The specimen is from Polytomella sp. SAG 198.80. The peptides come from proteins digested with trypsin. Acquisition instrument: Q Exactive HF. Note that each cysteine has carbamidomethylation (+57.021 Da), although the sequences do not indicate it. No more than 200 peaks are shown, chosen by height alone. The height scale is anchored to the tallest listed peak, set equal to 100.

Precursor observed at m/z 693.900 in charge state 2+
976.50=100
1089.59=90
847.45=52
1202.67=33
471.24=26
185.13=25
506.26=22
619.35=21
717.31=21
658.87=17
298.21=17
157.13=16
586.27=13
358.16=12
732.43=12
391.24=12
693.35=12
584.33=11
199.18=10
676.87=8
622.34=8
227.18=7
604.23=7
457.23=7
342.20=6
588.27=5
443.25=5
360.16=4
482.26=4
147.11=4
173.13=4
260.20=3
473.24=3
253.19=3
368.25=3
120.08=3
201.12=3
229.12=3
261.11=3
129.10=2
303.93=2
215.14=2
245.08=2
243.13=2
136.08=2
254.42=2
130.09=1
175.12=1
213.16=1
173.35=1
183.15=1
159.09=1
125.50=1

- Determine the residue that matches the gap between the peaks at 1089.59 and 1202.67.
  The gap equals 113.08 and corresponds to leucine or isoleucine (L/I), which has a residue mass of 113.08.

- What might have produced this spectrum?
  AILLEDIIDMIK (prob. 99%)

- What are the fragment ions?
  976.50 → y8
1089.59 → y9
847.45 → y7
1202.67 → y10
471.24 → LLED internal
185.13 → b2
506.26 → y4
619.35 → y5
298.21 → b3
157.13 → a2
358.16 → LED internal
732.43 → y6
391.24 → y3
199.18 → IL-CO internal
227.18 → IL internal
342.20 → DII internal
360.16 → IDM internal
147.11 → y1
260.20 → y2
473.24 → IIDM internal
201.12 → DI-CO internal
229.12 → DI internal
129.10 → y1-H2O
215.14 → LE-CO internal
245.08 → ED internal
243.13 → LE internal
130.09 → y1-NH3

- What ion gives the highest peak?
  For m/z 976.50, the assignment is y8: the last 8 residues (EDIIDMIK), charge 1+.

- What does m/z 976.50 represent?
  The peak at m/z 976.50 is y8: the last 8 residues (EDIIDMIK), charge 1+.

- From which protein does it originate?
  m7GpppX diphosphatase (PPAR00522_LOCUS9338, A0A7S0YF63, Polytomella parva), residues 265 to 276.

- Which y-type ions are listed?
  y1, y2, y3, y4, y5, y6, y7, y8, y9 and y10.